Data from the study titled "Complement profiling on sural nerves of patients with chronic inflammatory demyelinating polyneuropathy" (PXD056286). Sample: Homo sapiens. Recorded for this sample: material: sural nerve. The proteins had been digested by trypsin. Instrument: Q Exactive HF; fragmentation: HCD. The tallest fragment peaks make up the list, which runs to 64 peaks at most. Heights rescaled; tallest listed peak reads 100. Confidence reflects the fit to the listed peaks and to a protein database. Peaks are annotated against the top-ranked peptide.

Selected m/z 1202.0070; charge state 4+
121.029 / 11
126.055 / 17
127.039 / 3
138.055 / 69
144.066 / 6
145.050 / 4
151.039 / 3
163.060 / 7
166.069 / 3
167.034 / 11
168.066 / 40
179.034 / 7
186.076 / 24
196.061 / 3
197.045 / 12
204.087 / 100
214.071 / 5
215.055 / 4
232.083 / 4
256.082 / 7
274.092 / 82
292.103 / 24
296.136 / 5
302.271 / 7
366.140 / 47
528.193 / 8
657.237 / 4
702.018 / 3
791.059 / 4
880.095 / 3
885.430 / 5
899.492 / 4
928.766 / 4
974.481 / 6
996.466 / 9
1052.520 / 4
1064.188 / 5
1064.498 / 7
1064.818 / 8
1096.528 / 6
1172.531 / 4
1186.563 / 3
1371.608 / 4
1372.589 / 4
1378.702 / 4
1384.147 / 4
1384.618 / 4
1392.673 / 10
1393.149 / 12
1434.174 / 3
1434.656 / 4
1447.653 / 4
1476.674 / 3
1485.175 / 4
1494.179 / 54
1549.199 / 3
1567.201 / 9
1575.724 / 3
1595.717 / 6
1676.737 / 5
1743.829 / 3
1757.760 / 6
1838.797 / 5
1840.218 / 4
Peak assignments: nothing assigned
Sequence: unassigned
Observed mass: 4803.999 Da